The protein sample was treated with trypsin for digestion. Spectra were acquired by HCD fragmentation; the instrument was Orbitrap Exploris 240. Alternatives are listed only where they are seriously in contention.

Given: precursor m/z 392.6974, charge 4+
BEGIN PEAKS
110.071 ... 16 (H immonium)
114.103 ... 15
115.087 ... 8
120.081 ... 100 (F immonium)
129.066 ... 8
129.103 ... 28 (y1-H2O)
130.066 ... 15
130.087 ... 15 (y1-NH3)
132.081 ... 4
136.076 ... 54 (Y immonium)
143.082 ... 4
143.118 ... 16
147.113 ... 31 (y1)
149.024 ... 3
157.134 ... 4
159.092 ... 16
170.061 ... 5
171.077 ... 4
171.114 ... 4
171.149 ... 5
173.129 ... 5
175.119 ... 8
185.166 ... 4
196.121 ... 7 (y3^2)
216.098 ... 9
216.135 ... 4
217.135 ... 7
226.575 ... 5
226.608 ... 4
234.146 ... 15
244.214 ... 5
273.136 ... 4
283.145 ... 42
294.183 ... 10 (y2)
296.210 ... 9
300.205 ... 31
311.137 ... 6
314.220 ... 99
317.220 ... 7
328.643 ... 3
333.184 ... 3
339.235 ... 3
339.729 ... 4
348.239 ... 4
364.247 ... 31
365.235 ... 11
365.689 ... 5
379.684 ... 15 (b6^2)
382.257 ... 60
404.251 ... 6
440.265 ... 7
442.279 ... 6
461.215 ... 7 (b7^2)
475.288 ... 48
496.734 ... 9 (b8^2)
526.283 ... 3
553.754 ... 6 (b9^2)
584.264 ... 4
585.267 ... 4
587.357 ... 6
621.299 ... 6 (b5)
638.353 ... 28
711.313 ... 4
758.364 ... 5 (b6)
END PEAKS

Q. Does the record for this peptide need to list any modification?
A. No reportable modification.

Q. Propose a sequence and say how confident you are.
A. SRDYVHYANAPFK
Assignment confidence: very strong

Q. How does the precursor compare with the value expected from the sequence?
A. A theoretical m/z of 392.6968 puts the error at +1.6 ppm.

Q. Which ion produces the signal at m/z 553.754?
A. For m/z 553.754, the assignment is b9^2: the first 9 residues (SRDYVHYAN), charge 2+.

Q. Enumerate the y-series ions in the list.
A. y1, y2 and y3.

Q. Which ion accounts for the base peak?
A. m/z 120.081 is due to F immonium, that is, the immonium ion of phenylalanine.